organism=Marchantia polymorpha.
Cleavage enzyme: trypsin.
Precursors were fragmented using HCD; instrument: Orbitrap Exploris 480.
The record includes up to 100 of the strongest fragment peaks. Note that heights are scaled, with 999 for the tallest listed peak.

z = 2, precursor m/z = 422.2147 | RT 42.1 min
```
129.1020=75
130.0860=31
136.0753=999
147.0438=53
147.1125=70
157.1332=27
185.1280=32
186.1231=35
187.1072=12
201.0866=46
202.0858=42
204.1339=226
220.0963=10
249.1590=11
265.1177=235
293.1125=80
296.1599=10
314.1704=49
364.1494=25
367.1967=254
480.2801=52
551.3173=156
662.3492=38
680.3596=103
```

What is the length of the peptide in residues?
7 residues.

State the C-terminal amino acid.
Lysine [K].

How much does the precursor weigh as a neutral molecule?
842.415 Da, calculated as (m/z − 1.00728) × 2.

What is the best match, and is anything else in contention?
YEALYGK - 99%

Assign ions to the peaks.
147.1125 [y1+] | 204.1339 [y2+] | 367.1967 [y3+] | 480.2801 [y4+] | 551.3173 [y5+] | 680.3596 [y6+] | 293.1125 [b2+] | 364.1494 [b3+] | 129.1020 [y1-H2O+] | 130.0860 [y1-NH3+] | 186.1231 [y2-H2O+] | 187.1072 [y2-NH3+] | 662.3492 [y6-H2O+] | 265.1177 [a2+] | 157.1332 [AL-CO internal] | 185.1280 [AL internal] | 201.0866 [EA internal] | 296.1599 [EAL-H2O internal] | 314.1704 [EAL internal] | 136.0753 [Y immonium]

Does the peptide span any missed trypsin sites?
It has none.